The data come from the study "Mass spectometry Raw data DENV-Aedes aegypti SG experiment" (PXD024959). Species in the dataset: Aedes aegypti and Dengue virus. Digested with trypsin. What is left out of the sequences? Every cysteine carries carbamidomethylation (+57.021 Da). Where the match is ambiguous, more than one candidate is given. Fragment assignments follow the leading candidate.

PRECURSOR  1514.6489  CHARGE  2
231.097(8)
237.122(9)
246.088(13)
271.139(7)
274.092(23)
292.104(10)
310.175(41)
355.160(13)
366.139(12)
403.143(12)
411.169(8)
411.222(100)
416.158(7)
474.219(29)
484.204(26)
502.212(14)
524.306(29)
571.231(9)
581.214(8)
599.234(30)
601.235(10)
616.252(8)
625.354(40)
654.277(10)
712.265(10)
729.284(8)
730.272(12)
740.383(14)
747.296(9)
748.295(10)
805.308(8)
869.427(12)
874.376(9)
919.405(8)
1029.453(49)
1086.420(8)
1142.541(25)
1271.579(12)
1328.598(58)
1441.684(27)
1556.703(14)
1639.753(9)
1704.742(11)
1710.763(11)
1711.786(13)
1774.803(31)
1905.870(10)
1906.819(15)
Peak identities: [(310.175, "y2 +YK"), (411.222, "y3 +T"), (524.306, "y4 +I"), (625.354, "y5 +T"), (740.383, "y6 +D"), (869.427, "y7 +E"), (1029.453, "y8 +C"), (1142.541, "y9 +L"), (1271.579, "y10 +E"), (1328.598, "y11 +G"), (1441.684, "y12 +L"), (1556.703, "y13 +D"), (231.097, "b2 +TE"), (403.143, "b4 +DG"), (502.212, "b5 +V"), (616.252, "b6 +N"), (747.296, "b7 +M"), (1639.753, "y14-CH4SO"), (484.204, "b5-H2O"), (599.234, "b6-NH3"), (729.284, "b7-H2O"), (730.272, "b7-NH3"), (474.219, "a5"), (246.088, "int NM"), (271.139, "int GVN"), (748.295, "b7 iso1")]
Assignment: TEDGVNMCTLMAM[Oxidation]DLGELCEDTITYK isolated at M+2
Probability correct: 45%
Competing matches: TEDGVNMCTLMAM[Oxidation]DLGELCEDTLTYK isolated at M+2 - 45%; TEDGVNMCTLM[Oxidation]AMDLGELCEDTITYK isolated at M+2 - 10%
Neutral mass: 3027.283 Da (M+2 peak)